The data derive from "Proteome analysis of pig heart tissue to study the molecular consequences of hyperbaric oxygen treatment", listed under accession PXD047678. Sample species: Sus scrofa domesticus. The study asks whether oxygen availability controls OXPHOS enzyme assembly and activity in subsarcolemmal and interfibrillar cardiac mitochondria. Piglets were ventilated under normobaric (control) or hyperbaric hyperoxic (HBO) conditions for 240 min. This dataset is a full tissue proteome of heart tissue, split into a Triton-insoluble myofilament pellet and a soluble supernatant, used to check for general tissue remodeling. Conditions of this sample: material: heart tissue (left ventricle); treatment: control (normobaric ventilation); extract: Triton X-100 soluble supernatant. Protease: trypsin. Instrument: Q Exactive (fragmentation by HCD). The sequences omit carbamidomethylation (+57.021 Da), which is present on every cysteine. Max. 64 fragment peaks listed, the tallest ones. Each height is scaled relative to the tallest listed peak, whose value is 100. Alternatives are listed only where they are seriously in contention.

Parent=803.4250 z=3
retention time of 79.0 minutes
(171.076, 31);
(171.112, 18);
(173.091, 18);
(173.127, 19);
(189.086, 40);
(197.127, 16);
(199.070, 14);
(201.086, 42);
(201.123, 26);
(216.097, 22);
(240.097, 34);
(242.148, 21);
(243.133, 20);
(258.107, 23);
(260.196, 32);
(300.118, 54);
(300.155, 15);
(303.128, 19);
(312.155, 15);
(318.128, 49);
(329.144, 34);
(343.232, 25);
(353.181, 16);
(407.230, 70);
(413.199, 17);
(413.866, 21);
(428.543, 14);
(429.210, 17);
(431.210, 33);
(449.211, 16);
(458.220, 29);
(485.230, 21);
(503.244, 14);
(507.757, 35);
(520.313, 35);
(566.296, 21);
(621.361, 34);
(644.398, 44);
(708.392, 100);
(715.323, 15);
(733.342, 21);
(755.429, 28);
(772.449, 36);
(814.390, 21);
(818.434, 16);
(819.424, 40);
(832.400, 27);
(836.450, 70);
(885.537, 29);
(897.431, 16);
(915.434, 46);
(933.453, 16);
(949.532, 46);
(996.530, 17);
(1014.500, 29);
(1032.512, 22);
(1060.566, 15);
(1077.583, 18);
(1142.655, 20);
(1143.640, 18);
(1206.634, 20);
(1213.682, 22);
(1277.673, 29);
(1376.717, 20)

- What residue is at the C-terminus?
  Lysine, symbol K.

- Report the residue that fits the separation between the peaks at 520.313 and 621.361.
  Gap: 101.048 | Match: threonine (T) | Residue mass: 101.048

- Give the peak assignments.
  y2 +LK = 260.20 | y3 +M[+15.9949] = 407.23 | y4 +I = 520.31 | y5 +T = 621.36 | y6 +S = 708.39 | y7 +Q = 836.45 | y8 +L = 949.53 | y9 +Q = 1077.58 | y10 +E = 1206.63 | y11 +A = 1277.67 | b2 +TS = 189.09 | b3 +E = 318.13 | b4 +L = 431.21 | b8 = 832.40 | b9 +T = 933.45 | b10 +V = 1032.51 | y3-CH4SO = 343.23 | y6-CH4SO = 644.40 | y7-CH4SO = 772.45 | y7-H2O = 818.43 | y7-NH3 = 819.42 | y8-CH4SO = 885.54 | y9-NH3 = 1060.57 | b2-H2O = 171.08 | b3-H2O = 300.12 | b4-H2O = 413.20 | b7-H2O = 715.32 | b8-H2O = 814.39 | b9-H2O = 915.43 | b10-H2O = 1014.50 | int(VA) = 171.11 | int(AE-CO) = 173.09 | int(LS-CO) = 173.13 | int(AE) = 201.09 | int(LS) = 201.12 | int(SQ) = 216.10 | int(EQ-H2O) = 240.10 | int(QL) = 242.15 | int(EL) = 243.13 | int(EQ) = 258.11 | int(VAE) = 300.16 | int(SSQ) = 303.13 | int(AEQ) = 329.14

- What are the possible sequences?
  1) TSELSSQVTVVAEQLQSTIM[+15.9949]LK [0.99]

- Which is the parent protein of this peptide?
  Titin (A0A8D0P1X1), residues 3854 to 3875 (other genes whose proteins hold it: 17).

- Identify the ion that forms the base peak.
  m/z 708.392 is identified as y6, representing the last 6 residues (STIMLK), charge 1+.

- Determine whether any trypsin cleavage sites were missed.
  There are none.